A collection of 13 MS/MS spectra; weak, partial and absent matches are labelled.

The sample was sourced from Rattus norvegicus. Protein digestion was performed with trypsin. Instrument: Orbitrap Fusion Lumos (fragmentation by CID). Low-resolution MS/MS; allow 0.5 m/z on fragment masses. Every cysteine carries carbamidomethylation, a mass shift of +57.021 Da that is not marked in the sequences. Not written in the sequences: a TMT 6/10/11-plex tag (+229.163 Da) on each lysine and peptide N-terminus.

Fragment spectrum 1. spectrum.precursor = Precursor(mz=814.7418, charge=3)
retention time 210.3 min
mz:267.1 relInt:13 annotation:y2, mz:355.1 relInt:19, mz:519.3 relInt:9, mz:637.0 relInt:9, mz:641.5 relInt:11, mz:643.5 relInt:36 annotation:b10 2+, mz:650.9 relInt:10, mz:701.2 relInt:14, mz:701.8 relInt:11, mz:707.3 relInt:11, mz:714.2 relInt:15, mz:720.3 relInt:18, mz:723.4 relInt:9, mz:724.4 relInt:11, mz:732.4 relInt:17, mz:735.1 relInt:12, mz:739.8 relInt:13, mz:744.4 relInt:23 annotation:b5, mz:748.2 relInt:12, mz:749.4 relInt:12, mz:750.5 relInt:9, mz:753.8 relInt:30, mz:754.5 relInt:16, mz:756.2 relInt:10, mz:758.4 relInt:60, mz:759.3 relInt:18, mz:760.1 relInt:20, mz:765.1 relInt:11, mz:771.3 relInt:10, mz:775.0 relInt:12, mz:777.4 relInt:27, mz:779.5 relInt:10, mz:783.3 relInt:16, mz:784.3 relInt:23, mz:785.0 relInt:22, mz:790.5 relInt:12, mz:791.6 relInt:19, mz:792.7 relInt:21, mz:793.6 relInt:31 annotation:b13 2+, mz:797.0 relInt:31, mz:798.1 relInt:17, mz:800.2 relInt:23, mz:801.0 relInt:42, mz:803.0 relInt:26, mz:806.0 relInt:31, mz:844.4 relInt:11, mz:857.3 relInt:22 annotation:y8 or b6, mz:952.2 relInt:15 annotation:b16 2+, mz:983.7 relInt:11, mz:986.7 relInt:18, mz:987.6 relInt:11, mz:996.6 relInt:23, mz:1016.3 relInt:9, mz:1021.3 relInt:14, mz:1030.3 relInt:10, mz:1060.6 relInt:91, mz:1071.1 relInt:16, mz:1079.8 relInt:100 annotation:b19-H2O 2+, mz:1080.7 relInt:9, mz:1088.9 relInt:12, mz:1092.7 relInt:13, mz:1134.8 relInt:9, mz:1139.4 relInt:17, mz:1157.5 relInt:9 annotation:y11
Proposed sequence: NSIAELNSNINSVSETSSVTF - fair, 70%; alternatively something else - speculative, 30%

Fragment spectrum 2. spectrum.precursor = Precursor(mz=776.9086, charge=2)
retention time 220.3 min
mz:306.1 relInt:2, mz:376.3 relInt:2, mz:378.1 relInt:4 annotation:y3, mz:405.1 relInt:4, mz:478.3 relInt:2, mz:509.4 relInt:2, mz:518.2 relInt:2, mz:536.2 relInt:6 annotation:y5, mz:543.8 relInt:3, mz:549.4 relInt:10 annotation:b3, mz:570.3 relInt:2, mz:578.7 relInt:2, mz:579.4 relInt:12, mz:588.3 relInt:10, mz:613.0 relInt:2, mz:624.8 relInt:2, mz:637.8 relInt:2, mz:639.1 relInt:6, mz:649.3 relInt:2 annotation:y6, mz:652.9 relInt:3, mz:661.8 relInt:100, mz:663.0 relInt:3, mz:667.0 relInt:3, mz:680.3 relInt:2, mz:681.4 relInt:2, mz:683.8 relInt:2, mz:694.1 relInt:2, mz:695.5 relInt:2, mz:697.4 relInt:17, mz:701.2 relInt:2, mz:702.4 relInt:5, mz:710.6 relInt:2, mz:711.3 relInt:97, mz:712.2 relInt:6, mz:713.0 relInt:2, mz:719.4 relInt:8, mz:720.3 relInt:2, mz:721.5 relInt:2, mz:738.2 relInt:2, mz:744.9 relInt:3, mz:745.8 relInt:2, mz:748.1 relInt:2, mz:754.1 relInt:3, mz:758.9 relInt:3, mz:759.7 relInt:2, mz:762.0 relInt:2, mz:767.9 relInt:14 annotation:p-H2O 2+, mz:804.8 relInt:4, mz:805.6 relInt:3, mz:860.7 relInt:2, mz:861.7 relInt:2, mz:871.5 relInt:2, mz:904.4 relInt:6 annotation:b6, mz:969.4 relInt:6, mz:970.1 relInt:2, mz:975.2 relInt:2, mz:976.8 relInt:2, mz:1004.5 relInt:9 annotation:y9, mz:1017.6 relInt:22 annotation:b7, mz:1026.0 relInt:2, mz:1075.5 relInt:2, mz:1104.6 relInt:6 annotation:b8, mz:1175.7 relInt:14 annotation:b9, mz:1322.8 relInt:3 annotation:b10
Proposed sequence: TFAPEEISAM[+15.9949]VL - firm, 99%
Precursor mass error: -2.0 ppm
Cleavages seen: 6 of 11

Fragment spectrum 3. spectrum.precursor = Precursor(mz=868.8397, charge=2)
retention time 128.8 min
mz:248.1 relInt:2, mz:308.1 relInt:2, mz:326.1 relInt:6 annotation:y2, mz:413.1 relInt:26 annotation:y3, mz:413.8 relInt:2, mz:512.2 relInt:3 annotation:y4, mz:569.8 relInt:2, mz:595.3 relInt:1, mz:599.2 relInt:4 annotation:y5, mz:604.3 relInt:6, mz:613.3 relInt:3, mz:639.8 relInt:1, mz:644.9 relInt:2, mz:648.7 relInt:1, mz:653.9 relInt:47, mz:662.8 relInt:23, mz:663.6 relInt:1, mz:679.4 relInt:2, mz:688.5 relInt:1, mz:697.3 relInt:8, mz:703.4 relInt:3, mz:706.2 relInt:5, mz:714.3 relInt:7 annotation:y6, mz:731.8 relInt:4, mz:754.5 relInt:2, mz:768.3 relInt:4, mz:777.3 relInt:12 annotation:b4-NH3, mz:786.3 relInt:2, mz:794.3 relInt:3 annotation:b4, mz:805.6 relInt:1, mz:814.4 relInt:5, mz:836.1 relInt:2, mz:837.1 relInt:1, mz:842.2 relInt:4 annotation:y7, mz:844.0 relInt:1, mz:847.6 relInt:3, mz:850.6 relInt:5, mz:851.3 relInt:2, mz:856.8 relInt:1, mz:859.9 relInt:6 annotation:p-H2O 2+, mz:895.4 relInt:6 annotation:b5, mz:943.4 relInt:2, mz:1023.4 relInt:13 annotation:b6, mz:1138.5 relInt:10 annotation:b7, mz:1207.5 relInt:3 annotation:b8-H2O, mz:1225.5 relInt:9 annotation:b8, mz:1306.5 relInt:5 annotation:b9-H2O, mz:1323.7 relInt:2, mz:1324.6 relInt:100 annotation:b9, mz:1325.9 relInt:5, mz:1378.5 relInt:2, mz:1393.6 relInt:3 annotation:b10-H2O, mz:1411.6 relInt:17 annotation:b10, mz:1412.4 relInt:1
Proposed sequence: ECCDTQDSVSCF - firm, 99%
Precursor mass error: -2.4 ppm
Cleavages seen: 7 of 11

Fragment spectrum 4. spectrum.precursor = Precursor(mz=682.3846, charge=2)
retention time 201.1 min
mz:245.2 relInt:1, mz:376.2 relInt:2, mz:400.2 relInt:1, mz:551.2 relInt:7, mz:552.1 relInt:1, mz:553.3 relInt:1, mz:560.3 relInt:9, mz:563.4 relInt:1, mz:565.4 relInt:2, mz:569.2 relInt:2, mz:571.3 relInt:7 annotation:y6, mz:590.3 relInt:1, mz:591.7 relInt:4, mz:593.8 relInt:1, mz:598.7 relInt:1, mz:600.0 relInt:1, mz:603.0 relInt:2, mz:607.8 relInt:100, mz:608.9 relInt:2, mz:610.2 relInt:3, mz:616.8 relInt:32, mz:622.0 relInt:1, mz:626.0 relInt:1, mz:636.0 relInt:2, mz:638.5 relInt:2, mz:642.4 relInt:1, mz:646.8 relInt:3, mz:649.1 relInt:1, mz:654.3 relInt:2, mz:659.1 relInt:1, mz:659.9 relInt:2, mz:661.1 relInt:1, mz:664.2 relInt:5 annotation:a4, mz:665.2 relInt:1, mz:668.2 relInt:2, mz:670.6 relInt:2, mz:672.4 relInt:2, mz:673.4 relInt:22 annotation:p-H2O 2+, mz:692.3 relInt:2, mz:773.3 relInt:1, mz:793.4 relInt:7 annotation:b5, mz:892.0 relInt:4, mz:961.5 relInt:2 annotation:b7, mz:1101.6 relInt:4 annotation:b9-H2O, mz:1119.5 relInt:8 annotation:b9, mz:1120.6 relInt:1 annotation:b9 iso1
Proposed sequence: GIYETPAGTIL - firm, 99%
Precursor mass error: -3.8 ppm
Cleavages seen: 3 of 10

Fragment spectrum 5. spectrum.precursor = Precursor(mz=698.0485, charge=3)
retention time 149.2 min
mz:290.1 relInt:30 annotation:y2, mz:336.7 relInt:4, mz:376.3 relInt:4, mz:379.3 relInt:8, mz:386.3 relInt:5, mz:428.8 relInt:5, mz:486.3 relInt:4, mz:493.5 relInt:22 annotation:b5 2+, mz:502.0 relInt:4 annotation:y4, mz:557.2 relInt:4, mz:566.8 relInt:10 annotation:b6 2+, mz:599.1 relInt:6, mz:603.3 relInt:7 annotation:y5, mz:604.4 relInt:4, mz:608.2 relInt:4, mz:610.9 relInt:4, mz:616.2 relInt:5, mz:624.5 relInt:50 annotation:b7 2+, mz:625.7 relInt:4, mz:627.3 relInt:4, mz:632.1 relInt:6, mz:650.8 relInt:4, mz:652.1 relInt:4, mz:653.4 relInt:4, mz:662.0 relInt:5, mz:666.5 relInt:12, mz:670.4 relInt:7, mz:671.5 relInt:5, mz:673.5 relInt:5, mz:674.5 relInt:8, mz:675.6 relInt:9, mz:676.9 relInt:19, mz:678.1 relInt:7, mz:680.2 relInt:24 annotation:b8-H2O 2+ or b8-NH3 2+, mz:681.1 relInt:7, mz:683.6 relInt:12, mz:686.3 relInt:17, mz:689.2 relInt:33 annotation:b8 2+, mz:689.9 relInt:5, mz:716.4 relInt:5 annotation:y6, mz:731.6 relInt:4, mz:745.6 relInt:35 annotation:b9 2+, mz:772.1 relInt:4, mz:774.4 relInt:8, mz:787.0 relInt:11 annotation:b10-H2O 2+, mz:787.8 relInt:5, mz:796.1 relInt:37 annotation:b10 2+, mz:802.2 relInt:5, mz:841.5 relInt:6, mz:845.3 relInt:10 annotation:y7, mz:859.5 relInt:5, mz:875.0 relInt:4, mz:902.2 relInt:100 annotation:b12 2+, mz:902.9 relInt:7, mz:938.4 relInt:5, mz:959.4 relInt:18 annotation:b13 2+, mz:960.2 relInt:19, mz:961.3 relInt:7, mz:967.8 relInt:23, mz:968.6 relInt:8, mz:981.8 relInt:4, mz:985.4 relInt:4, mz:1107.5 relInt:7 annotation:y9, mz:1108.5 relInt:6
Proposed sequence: KLGVEFDEITPDDR - firm, 99%
Precursor mass error: -0.8 ppm
Cleavages seen: 8 of 13

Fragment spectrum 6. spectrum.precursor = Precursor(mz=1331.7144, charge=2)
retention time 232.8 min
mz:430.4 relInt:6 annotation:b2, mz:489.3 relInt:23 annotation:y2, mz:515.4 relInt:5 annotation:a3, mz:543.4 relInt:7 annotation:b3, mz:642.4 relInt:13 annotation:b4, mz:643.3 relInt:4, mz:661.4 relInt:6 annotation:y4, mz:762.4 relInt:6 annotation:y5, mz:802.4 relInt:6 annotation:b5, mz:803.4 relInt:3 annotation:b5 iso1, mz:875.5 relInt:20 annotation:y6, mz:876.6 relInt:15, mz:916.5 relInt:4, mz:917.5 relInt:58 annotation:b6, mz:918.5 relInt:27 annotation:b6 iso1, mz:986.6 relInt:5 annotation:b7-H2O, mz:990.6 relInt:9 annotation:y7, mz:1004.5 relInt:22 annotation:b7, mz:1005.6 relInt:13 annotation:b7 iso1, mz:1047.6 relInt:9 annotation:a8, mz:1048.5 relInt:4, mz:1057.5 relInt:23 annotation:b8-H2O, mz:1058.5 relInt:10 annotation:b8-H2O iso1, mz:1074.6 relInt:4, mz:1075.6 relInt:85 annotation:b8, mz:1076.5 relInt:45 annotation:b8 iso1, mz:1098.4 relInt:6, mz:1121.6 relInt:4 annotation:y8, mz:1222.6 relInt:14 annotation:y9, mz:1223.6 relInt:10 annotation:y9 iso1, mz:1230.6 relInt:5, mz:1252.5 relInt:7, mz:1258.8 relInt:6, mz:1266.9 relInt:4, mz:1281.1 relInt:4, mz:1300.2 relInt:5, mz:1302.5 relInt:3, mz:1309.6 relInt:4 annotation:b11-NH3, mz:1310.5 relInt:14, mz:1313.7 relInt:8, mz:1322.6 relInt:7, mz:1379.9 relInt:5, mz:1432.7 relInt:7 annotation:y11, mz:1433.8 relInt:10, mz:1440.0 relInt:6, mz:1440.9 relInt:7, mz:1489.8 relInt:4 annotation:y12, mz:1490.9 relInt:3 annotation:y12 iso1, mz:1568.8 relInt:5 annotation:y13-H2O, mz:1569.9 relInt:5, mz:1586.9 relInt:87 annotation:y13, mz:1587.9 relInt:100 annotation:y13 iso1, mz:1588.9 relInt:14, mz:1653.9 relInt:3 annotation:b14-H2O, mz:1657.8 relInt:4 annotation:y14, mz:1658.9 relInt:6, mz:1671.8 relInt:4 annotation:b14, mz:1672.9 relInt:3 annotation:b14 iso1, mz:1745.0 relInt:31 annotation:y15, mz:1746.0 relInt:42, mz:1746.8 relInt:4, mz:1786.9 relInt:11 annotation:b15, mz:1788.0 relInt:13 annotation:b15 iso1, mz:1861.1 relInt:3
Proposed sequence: LSLVCDSAPGPITMDLTGDLK with an M+1 precursor - firm, 99%
Cleavages seen: 16 of 20

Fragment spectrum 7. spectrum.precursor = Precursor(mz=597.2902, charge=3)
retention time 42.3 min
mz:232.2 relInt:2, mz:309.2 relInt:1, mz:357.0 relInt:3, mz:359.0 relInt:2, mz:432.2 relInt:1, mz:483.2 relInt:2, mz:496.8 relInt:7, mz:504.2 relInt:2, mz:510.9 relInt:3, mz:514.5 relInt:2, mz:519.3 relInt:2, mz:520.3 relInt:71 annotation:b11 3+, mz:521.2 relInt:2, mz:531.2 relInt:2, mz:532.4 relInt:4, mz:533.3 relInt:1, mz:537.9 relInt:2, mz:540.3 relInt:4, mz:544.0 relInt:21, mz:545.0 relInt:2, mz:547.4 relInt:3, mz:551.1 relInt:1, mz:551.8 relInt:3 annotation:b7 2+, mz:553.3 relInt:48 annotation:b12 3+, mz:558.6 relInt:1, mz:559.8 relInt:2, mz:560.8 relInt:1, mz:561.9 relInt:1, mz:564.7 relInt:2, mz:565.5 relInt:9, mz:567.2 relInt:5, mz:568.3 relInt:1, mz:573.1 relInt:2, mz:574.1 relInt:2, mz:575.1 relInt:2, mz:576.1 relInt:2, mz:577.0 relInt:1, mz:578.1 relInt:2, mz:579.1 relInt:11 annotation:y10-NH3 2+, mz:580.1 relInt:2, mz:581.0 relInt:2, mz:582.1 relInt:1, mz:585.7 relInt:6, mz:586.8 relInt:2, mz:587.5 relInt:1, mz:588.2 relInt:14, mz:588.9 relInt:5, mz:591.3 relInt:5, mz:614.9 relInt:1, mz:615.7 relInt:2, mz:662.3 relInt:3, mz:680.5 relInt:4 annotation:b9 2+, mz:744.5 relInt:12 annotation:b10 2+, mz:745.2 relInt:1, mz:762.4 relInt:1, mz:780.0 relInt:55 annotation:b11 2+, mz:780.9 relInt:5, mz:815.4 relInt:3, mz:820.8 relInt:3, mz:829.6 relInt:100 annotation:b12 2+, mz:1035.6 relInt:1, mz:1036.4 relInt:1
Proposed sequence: HHLTSCHQEQAVN - firm, 99%
Precursor mass error: -2.3 ppm
Cleavages seen: 5 of 12

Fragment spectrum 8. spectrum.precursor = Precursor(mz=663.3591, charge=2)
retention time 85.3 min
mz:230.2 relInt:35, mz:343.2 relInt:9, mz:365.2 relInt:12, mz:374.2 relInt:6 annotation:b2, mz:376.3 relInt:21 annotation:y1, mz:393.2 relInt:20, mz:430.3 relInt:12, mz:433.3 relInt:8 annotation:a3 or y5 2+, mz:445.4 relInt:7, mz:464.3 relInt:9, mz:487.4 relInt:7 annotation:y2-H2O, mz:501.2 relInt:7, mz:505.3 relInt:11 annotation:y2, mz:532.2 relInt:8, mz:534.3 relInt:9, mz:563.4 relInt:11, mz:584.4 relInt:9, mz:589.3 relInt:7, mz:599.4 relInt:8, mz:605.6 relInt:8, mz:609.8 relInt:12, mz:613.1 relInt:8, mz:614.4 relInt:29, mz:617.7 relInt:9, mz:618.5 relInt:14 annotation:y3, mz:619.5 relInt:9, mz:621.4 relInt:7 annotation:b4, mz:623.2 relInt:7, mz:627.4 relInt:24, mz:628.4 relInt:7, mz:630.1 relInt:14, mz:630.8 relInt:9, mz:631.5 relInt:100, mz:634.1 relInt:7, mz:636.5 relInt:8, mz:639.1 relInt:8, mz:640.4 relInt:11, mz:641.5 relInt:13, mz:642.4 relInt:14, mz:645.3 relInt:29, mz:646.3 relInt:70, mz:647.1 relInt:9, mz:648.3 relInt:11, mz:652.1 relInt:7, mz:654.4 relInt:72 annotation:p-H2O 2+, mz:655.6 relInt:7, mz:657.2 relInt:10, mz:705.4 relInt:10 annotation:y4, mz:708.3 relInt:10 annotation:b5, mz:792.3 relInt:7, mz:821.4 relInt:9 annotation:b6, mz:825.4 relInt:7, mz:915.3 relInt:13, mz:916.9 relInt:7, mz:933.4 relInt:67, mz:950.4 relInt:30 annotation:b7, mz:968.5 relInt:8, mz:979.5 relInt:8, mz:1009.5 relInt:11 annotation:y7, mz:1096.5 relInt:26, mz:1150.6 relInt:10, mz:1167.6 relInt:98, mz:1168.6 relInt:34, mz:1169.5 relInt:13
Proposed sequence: SGSCSLEK - good, 90%
Precursor mass error: -2.0 ppm
Cleavages seen: 6 of 7

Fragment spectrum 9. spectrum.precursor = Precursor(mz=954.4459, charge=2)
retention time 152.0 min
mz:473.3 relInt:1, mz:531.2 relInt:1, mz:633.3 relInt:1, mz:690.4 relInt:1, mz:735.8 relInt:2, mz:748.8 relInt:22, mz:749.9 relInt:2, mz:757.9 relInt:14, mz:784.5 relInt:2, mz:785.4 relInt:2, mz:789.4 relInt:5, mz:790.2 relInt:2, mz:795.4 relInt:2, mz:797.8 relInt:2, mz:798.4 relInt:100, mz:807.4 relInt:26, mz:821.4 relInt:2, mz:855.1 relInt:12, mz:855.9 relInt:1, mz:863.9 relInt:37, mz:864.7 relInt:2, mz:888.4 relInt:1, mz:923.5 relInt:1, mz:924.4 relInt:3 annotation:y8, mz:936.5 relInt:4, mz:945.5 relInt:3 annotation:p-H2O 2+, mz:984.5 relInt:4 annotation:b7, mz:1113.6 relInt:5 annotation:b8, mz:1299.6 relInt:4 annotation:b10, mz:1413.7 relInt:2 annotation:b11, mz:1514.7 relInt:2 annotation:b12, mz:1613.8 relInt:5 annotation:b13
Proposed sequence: ATASCTYEGENTVLY - good, 90%
Precursor mass error: -2.6 ppm
Cleavages seen: 6 of 14

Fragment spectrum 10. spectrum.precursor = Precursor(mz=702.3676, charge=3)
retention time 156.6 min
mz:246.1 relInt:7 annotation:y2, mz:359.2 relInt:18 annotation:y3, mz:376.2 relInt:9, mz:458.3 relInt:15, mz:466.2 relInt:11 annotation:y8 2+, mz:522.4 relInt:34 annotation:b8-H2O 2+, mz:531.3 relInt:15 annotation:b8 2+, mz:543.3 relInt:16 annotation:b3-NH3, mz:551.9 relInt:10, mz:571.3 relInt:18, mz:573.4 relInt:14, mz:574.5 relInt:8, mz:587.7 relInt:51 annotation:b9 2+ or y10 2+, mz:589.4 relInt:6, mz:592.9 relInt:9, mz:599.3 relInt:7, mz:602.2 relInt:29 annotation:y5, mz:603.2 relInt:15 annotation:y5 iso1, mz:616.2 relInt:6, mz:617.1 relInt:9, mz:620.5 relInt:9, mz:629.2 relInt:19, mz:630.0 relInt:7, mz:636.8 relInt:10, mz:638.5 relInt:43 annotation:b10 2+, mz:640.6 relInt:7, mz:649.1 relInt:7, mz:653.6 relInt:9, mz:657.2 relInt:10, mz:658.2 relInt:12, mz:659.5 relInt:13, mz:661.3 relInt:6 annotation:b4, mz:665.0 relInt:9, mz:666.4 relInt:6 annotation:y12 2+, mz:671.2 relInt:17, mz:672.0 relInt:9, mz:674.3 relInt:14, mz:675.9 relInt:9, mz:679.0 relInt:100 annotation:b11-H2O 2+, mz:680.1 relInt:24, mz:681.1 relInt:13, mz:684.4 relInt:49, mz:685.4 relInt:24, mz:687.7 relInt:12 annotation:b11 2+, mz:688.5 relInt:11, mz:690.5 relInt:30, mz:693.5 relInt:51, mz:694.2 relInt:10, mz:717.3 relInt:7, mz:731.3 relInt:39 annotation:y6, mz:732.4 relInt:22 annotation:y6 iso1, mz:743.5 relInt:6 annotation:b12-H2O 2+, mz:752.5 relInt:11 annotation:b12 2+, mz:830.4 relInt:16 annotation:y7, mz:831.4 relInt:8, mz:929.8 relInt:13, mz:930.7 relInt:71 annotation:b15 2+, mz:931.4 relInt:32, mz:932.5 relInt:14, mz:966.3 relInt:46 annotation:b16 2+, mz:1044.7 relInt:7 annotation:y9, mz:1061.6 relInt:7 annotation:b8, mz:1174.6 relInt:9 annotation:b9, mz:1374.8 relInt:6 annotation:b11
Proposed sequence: TDNTLGTEITVEDQLAR - firm, 99%
Precursor mass error: -2.0 ppm
Cleavages seen: 10 of 16

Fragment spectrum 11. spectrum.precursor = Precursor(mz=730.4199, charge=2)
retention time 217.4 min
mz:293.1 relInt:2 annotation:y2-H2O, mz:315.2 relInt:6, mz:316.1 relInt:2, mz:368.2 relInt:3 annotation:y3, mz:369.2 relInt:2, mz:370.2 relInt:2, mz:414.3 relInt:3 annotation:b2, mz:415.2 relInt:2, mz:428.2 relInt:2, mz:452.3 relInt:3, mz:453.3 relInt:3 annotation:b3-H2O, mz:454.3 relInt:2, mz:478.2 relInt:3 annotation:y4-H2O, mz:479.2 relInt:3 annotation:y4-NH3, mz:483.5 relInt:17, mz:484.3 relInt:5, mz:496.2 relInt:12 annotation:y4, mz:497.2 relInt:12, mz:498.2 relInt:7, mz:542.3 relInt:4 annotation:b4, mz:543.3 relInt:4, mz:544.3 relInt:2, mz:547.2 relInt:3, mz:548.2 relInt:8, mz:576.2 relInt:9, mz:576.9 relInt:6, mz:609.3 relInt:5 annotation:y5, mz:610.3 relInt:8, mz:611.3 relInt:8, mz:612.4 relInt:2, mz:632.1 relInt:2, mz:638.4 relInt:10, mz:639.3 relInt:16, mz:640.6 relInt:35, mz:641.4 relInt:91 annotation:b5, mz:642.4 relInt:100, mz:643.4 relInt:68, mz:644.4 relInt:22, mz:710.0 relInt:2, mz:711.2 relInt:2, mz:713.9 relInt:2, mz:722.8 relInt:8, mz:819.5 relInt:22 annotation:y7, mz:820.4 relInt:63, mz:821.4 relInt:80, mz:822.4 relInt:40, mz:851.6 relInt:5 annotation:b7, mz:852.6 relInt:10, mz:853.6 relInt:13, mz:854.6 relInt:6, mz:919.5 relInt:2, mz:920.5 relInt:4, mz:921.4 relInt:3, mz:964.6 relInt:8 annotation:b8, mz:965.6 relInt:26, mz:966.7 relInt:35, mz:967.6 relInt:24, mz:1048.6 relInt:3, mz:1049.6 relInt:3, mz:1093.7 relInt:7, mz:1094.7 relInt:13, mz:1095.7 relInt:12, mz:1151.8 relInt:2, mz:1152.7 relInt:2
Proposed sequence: AIGAVPLIQGEY - good, 90%
Precursor mass error: -2.2 ppm
Cleavages seen: 6 of 11

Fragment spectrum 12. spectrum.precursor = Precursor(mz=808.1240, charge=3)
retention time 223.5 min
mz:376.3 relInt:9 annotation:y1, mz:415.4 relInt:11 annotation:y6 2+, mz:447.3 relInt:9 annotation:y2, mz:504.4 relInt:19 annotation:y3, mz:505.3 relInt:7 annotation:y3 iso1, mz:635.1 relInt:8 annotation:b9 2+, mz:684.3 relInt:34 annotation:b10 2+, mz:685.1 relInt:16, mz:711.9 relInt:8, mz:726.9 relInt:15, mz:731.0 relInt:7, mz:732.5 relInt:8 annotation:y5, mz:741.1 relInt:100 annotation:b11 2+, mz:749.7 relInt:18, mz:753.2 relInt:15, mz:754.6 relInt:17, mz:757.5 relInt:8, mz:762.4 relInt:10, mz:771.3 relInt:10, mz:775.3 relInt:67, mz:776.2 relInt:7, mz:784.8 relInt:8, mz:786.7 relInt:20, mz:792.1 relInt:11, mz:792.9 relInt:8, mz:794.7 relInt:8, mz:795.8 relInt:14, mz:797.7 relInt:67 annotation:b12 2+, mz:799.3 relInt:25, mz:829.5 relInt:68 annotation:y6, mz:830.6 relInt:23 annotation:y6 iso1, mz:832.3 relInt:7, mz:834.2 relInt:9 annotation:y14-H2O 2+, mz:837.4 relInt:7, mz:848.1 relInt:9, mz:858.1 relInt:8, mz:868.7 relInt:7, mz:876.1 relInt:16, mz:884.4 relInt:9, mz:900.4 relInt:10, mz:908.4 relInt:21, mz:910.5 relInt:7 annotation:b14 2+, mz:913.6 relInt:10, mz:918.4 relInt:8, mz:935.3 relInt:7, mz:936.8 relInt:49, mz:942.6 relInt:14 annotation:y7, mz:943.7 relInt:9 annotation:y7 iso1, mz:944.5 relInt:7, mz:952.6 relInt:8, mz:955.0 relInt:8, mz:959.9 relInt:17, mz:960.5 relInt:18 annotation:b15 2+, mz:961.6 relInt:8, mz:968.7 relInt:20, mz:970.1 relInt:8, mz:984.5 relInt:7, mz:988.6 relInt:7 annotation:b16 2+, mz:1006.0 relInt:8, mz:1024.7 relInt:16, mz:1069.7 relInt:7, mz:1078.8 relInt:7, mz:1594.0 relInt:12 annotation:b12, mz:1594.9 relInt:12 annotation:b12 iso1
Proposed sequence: FYVVTDGQEVLLPEVGAK - good, 90%
Precursor mass error: -2.4 ppm
Cleavages seen: 9 of 17

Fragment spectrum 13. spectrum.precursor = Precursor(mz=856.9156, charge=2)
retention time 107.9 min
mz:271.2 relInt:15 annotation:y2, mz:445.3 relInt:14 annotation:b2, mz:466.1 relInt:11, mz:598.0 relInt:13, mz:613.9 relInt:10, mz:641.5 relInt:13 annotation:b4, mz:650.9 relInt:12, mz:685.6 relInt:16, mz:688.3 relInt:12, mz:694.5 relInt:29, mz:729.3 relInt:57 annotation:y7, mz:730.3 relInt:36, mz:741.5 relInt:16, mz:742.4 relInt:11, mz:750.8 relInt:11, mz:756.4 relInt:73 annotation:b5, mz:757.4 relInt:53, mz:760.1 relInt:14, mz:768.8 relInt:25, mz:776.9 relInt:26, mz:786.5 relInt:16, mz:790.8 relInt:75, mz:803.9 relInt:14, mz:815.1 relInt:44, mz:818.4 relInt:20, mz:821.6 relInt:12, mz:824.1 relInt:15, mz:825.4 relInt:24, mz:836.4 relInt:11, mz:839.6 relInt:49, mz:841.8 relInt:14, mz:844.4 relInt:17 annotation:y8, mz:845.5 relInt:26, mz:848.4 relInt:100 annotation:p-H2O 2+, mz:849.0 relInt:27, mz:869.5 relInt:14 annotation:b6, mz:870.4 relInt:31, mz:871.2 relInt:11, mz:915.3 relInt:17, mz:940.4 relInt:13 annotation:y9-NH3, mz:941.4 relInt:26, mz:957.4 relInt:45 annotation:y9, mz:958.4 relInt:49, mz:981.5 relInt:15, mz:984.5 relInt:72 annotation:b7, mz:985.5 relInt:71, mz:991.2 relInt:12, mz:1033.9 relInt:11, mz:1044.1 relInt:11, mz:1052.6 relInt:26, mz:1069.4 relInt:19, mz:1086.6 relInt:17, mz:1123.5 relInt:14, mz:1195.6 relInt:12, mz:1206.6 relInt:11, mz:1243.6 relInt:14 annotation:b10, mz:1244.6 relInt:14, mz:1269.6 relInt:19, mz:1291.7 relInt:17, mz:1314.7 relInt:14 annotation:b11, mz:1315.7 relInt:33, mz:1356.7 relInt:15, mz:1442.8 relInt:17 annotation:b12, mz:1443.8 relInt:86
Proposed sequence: QSPVDIDTGTAQHD - firm, 99%
Precursor mass error: -2.9 ppm
Cleavages seen: 8 of 13